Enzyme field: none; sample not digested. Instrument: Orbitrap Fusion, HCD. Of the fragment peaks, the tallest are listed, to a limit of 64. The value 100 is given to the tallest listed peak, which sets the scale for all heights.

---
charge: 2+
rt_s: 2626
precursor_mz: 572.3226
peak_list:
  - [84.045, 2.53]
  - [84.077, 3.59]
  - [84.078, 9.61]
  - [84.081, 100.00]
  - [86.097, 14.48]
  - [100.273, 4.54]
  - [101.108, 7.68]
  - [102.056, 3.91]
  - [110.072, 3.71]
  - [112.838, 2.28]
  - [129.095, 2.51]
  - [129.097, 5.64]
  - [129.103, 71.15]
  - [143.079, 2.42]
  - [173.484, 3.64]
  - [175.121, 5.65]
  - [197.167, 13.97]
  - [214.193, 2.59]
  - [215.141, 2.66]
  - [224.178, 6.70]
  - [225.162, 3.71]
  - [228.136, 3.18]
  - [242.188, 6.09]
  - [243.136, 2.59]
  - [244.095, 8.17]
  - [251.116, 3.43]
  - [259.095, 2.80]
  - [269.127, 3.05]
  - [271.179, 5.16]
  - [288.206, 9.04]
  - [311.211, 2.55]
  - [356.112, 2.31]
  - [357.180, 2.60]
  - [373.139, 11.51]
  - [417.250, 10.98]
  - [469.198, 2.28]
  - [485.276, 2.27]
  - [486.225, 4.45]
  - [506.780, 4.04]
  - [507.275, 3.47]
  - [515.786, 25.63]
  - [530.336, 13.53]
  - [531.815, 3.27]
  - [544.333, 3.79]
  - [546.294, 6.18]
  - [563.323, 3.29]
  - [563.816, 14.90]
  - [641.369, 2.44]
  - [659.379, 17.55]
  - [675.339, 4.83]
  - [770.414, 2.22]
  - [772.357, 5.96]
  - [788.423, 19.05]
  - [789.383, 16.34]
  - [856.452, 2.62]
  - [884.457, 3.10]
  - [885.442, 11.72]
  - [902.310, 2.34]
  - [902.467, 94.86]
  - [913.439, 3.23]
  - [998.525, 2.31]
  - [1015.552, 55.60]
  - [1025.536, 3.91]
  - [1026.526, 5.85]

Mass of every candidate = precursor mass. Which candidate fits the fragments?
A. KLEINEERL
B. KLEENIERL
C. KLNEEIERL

Answer: C (KLNEEIERL).

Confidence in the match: 99%
Fragment matches:
- Imm-E-H2O, 84.045
- Imm-K-NH3, 84.081
- Imm-L/I, 86.097
- a1, 101.108
- Imm-E, 102.056
- a2, 214.193
- int(EI-CO), 215.141
- b2-H2O, 224.178
- b2-NH3, 225.162
- int(LN), 228.136
- b2, 242.188
- int(EI), 243.136
- int(NE), 244.095
- int(EE), 259.095
- y2-NH3, 271.179
- y2, 288.206
- int(LNE), 357.180
- int(NEE), 373.139
- y3, 417.250
- b4, 485.276
- int(LNEE), 486.225
- b8 2+, 506.780
- y4, 530.336
- p-H2O 2+, 563.323
- p-NH3 2+, 563.816
- y5-H2O, 641.369
- y5, 659.379
- y6-H2O, 770.414
- y6, 788.423
- b7, 856.452
- y7-H2O, 884.457
- y7-NH3, 885.442
- y7, 902.467
- y8-NH3, 998.525
- y8, 1015.552